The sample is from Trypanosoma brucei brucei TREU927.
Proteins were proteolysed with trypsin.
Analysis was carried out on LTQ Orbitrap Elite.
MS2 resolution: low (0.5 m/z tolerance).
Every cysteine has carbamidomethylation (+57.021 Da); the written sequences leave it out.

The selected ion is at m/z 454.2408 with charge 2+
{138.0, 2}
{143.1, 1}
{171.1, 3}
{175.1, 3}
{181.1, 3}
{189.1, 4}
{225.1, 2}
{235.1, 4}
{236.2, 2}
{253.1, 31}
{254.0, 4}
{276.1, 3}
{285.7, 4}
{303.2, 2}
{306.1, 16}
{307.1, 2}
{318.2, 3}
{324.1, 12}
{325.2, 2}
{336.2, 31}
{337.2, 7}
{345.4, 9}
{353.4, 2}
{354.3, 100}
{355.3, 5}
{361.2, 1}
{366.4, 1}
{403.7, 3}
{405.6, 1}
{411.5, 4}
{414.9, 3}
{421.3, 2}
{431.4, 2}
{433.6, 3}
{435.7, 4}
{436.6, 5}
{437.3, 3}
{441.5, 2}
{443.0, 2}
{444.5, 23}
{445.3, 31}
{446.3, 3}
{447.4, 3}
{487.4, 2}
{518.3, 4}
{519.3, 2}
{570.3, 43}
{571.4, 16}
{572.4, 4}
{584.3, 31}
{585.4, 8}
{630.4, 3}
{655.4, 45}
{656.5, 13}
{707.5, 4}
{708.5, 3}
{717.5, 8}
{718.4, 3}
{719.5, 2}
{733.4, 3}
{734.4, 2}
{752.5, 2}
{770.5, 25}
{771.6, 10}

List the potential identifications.
HDAPALQR
P(correct): 99%
Competing matches: none in contention

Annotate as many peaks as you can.
- 175.1: y1
- 235.1: b2-H2O
- 253.1: b2
- 303.2: y2
- 306.1: b3-H2O
- 324.1: b3
- 445.3: precursor-H2O++
- 584.3: y5
- 585.4: y5 M+1
- 655.4: y6
- 656.5: y6 M+1
- 733.4: b7
- 734.4: b7 M+1
- 770.5: y7
- 771.6: y7 M+1

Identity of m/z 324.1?
m/z 324.1 is assigned as b3, that is, the first 3 residues (HDA), charge 1+.

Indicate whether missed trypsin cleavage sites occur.
No site was missed.

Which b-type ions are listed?
b2, b3 and b7.